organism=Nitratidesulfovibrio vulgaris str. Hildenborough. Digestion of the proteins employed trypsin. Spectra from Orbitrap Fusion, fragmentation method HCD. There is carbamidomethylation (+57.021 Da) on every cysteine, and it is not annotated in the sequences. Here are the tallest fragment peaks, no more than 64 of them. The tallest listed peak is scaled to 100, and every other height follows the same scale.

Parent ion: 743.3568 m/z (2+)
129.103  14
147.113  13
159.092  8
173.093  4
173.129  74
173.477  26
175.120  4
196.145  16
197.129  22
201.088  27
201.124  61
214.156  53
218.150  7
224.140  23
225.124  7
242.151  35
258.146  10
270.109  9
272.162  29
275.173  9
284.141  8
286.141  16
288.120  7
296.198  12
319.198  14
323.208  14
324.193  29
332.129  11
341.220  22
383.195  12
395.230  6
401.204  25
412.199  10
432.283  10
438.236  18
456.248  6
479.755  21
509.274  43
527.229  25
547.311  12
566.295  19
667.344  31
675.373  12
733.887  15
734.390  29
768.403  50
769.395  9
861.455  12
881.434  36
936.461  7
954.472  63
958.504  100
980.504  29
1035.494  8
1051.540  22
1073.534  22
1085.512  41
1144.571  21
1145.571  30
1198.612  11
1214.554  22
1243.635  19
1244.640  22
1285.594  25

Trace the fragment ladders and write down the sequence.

In neutral form, the 2+ precursor at m/z 743.3568 has a mass of 1484.699 Da.

y series, C-terminal end first, starting from the mass of water plus a proton (19.018):
y1 147.113: +128.095 = K
y2 275.173: +128.060 = Q
y3 438.236: +163.063 = Y
y4 509.274: +71.038 = A
y5 566.295: +57.021 = G
y6 667.344: +101.049 = T
y8 954.472: +287.128 = tentatively M + R, or T + W, order unknown
y9 1085.512: +131.040 = M
y10 1214.554: +129.042 = E
y11 1285.594: +71.040 = A
MH+ minus the last y ion: 200.11 = tentatively L/I + S, or T + V, order unknown

b series, N-terminal end first, starting from the mass of a proton (1.007):
b2 201.124: +200.117 = tentatively L/I + S, or T + V, order unknown
b3 272.162: +71.038 = A
b4 401.204: +129.042 = E

These singly charged ions give only part of the sequence: [200.117 Da]AEM[287.128 Da]TGAYQK.

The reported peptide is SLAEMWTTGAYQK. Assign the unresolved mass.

SL weighs 200.116, for the gap of 200.117.
WT weighs 287.127, for the gap of 287.128.
The peptide's calculated mass is 1484.697 Da.

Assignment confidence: firm, 99%
Peak assignments: 129.103 is y1-H2O | 147.113 is y1 | 159.092 is immonium W | 173.129 is a2 | 201.124 is b2 | 258.146 is y2-NH3 | 272.162 is b3 | 275.173 is y2 | 332.129 is int AEM | 383.195 is b4-H2O | 401.204 is b4 | 438.236 is y3 | 509.274 is y4 | 566.295 is y5 | 667.344 is y6 | 936.461 is y8-H2O | 954.472 is y8 | 1085.512 is y9 | 1214.554 is y10 | 1285.594 is y11
Probable co-eluting peptide: QLVADPWQDITAK, 2+, precursor 742.89. Ions: 218.150 is y2 | 242.151 is b2 | 319.198 is y3 | 341.220 is b3 | 432.283 is y4 | 547.311 is y5 | 675.373 is y6 | 861.455 is y7 | 958.504 is y8 | 1073.534 is y9 | 1144.571 is y10 | 1243.635 is y11